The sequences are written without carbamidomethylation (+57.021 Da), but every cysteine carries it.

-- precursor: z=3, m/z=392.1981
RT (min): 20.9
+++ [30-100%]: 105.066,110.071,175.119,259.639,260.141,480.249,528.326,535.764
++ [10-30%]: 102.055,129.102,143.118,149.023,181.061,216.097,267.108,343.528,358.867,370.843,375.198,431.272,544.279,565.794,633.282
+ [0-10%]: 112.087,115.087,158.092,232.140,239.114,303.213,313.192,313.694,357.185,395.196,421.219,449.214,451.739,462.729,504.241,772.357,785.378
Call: SQGLREEAER [secure, 99%]
Calculated mass: 1173.5738 Da; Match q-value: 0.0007; Protein match: Huntingtin-interacting protein 1-related protein (HIP1R, O75146); Organism: Homo sapiens; Measured neutral mass: 1173.572 Da
Annotated peaks: 480.249: y8^2+, 535.764: y9-NH3^2+, 175.119: y1, 375.198: y3, 544.279: y9^2+, 102.055: imm E, 633.282: y5, 216.097: b2, 158.092: y1-NH3, 772.357: y6-NH3, 112.087: imm R-NH3, 357.185: y3-H2O, 451.739: y7^2+, 504.241: y4, 395.196: y6^2+

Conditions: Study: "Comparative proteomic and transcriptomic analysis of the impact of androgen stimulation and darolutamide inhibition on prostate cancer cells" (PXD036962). Sampled organism(s): Homo sapiens. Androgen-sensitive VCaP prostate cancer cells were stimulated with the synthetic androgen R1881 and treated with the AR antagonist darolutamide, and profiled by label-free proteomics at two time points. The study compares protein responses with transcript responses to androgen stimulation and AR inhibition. Experimental condition: strain: VCaP; material: prostate cancer cell line. Proteins were digested with trypsin. These are HCD spectra acquired on Q Exactive Plus.